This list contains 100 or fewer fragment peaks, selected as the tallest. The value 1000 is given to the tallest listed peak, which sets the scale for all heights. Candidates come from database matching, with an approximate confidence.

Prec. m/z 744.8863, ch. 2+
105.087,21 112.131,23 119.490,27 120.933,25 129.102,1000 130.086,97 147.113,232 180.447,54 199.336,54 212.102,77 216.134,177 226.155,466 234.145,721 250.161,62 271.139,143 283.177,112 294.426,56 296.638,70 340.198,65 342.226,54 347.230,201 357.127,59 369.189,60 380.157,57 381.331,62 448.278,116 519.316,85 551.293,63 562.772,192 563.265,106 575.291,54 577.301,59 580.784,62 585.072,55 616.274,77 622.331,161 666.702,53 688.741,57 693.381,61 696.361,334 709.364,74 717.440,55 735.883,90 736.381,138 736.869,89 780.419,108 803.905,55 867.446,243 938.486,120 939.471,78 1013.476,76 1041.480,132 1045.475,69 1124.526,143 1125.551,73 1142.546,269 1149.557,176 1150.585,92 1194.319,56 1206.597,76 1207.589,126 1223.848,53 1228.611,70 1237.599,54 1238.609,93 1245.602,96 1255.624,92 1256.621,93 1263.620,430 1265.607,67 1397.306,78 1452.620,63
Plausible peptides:
  PKGGPNASSSSATISK (99%)
Theoretical neutral mass: 1487.7580 Da; Precursor error: +0.0 ppm
Annotation:
y1-H2O 129.102
y1-NH3 130.086
y1 147.113
int. PN 212.102
y2-H2O 216.134
b2 226.155
y2 234.145
b3 283.177
b4 340.198
y3 347.230
y4 448.278
y5 519.316
b6 551.293
b13-H2O++ 562.772
b13-NH3++ 563.265
y12++ 575.291
b7 622.331
y7 693.381
y15++ 696.361
b8 709.364
precursor-H2O++ 735.883
precursor-NH3++ 736.381
y8 780.419
y9 867.446
y10 938.486
b13-H2O 1124.526
b13 1142.546
y13 1206.597
b14-NH3 1238.609
y14-H2O 1245.602
b14 1255.624
b14 iso1 1256.621
y14 1263.620

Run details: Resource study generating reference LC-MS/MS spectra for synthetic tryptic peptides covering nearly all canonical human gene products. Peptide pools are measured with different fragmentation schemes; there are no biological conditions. Ions fragmented via HCD. The peptides are synthetic standards.